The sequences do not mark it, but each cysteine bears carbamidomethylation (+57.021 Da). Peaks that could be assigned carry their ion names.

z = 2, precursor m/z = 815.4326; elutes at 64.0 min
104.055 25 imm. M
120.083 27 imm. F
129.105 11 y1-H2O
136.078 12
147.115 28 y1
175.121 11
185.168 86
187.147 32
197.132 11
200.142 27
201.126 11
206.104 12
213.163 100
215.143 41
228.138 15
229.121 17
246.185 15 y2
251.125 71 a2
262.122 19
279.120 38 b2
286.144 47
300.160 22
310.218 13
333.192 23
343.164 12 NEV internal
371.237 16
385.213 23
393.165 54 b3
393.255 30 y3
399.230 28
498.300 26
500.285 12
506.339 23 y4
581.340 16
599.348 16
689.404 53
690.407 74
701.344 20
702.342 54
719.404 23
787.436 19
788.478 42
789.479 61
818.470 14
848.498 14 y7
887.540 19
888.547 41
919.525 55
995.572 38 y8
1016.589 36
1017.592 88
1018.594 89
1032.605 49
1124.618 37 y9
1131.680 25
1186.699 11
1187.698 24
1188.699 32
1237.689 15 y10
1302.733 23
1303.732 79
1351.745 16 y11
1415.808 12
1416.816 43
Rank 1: MFNLEFNEVIFVK
Certainty: 99%
Molecular formula: C78H116N16O20S
Precursor error: +14.3 ppm
Matched intensity: 22%
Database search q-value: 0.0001
Probably co-isolated: LVLDGIEVVGSLVGTR, charge 2, m/z 813.99; its peaks: 175.121 is y1 | 213.163 is b2 | 333.192 is y3 | 498.300 is b5 | 689.404 is y7 | 788.478 is y8 | 887.540 is y9 | 1016.589 is y10 | 1186.699 is y12

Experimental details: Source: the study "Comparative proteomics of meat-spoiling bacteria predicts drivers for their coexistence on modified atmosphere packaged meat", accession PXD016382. Sample conditions: material: bacterial cells; medium: meat simulation medium; time: exponential growth phase. The enzyme used for digestion was trypsin. Spectra from Q Exactive HF-X, fragmentation method HCD.